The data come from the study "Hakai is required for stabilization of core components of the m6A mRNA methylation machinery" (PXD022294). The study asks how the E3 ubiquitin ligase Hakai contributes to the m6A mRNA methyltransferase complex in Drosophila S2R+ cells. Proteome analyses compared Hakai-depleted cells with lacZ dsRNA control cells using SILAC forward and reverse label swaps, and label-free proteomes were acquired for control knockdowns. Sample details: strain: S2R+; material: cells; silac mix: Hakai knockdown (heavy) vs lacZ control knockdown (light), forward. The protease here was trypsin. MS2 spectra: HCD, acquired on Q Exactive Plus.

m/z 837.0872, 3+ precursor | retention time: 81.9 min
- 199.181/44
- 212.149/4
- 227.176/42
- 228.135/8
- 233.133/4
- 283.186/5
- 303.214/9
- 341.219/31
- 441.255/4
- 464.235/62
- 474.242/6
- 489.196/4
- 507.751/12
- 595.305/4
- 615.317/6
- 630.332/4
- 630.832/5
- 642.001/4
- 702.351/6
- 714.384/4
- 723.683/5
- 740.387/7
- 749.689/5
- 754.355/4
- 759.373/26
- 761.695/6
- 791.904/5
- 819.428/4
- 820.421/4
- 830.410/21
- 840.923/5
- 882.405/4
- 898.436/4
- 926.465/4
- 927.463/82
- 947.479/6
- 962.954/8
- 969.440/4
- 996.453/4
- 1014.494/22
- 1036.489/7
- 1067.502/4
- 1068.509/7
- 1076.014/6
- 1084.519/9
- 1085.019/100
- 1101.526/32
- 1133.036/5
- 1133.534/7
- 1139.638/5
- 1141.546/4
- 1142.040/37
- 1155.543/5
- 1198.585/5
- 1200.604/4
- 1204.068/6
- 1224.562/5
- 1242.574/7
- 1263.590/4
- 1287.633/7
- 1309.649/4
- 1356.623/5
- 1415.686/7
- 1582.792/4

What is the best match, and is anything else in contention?
ILNPFEDEK[Label:13C(6)15N(2)]GASVSSPAGSSSSAAGK[Label:13C(6)15N(2)]
Confidence: 99%

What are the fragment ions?
m/z 1085.019: y23(2+)
m/z 927.463: y11
m/z 464.235: y11(2+)
m/z 199.181: a2
m/z 227.176: b2
m/z 1142.040: y24(2+)
m/z 1101.526: y13
m/z 341.219: b3
m/z 759.373: y9
m/z 1014.494: y12
m/z 830.410: y10
m/z 507.751: y12(2+)
m/z 228.135: int(LN)
m/z 962.954: y21(2+)
m/z 1036.489: y22(2+)
m/z 1133.534: y24-NH3(2+)
m/z 1415.686: y17
m/z 1287.633: y15
m/z 615.317: y7
m/z 761.695: y24(3+)
m/z 702.351: y8
m/z 1076.014: y23-H2O(2+)
m/z 1198.585: y25(2+)
m/z 723.683: y23(3+)
m/z 840.923: y19(2+)
m/z 283.186: y3
m/z 1133.036: y24-H2O(2+)
m/z 791.904: b15(2+)
m/z 898.436: y20(2+)
m/z 1309.649: b12
m/z 754.355: int(PFEDEK[Label:13C(6)15N(2)])
m/z 441.255: y5
m/z 1582.792: b15
m/z 489.196: int(PFED)
m/z 714.384: b6
m/z 212.149: y2
m/z 1200.604: y14